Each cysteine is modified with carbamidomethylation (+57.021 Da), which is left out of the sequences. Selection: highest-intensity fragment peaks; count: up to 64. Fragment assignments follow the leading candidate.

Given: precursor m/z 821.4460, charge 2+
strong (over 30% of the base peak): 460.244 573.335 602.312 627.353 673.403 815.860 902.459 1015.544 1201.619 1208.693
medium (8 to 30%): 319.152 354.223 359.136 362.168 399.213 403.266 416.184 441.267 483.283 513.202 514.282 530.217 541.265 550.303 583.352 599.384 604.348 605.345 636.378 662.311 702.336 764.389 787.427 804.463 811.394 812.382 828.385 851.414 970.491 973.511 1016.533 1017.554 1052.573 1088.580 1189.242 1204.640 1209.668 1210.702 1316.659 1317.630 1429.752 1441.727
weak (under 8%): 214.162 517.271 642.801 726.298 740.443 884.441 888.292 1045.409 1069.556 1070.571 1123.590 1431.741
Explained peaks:
y4	460.244
y5	573.335
y7	787.427
y8	902.459
y9	1015.544
y10	1201.619
y11	1316.659
y12	1429.752
b4	441.267
b5	627.353
b6	740.443
b8	970.491
b9	1069.556
y8-H2O	884.441
Rank 1: VLIDWIN[+0.9840]DVLVGER
Probability: 99%
Mods: deamidation on N7 | Theoretical neutral mass: 1640.8774 Da | Explained intensity: 36% | Cleavages seen: 9 of 13 | From protein: Alpha-parvin (PARVA, Q9NVD7) | Species: Homo sapiens | Neutral mass: 1640.877 Da

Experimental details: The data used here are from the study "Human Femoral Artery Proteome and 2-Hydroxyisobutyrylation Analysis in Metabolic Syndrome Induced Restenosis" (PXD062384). Species sampled: Homo sapiens. Digestion of the proteins employed trypsin. The instrument in this experiment was timsTOF Pro. Where isotope peaks gave a fragment's charge, it was converted to its singly charged m/z.